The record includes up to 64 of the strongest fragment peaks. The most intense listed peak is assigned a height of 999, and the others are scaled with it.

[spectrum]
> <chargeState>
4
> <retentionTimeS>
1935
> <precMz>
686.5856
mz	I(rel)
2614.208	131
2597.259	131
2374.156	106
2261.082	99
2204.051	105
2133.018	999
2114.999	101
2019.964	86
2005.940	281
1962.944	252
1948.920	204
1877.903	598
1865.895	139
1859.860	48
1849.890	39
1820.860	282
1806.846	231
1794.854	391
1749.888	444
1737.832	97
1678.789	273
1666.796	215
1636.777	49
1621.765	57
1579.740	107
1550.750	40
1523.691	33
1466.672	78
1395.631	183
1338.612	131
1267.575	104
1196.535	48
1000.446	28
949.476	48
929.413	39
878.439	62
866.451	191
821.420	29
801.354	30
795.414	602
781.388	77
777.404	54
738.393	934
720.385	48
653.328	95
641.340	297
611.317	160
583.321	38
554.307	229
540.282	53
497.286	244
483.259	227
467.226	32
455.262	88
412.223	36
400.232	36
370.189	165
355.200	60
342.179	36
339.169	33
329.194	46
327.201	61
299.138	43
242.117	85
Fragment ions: 329.194 is y3 +GPR; 400.232 is y4 +A; 497.286 is y5 +P; 554.307 is y6 +G; 641.340 is y7 +S; 738.393 is y8 +P; 795.414 is y9 +G; 866.451 is y10 +A; 1666.796 is y19; 1737.832 is y20 +A; 1794.854 is y21 +G; 1865.895 is y22 +A; 1962.944 is y23 +P; 2019.964 is y24 +G; 2133.018 is y25 +P[Oxidation]; 2204.051 is y26 +A; 2261.082 is y27 +G; 2374.156 is y28 +I; 242.117 is b3 +GAP[Oxidation]; 299.138 is b4 +G; 483.259 is b6 +AI; 540.282 is b7 +G; 611.317 is b8 +A; 781.388 is b10 +P[Oxidation]G; 878.439 is b11 +P; 949.476 is b12 +A; 1678.789 is b20; 1806.846 is b22 +AG; 1948.920 is b24 +AA; 2005.940 is b25 +G; 720.385 is y8-H2O; 777.404 is y9-H2O; 2114.999 is y25-H2O; 2597.259 is y31-H2O; 1859.860 is b23-H2O; 455.262 is a6; 583.321 is a8; 339.169 is internal AP[Oxidation]GP; 355.200 is internal P[Oxidation]GAI; 412.223 is internal P[Oxidation]GAIG; 467.226 is internal P[Oxidation]GPAGA
Best candidate: GAP[Oxidation]GAIGAP[Oxidation]GPAGASGDRGEAGAAGPSGPAGPR
P(correct): 0.70
Observed mass: 2742.313 Da

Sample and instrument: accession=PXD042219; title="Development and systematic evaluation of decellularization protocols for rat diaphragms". The biological source of the sample is Rattus norvegicus. The study compares decellularization protocols for rat diaphragms using 1% or 0.1% sodium dodecyl sulfate or 4% sodium deoxycholate, applied by orbital shaking or retrograde perfusion through the vena cava. Decellularized matrices were assessed by DNA quantification, biomechanics, histology, electron microscopy and proteomics. The peptides result from digestion with trypsin. Analysis was carried out on impact II.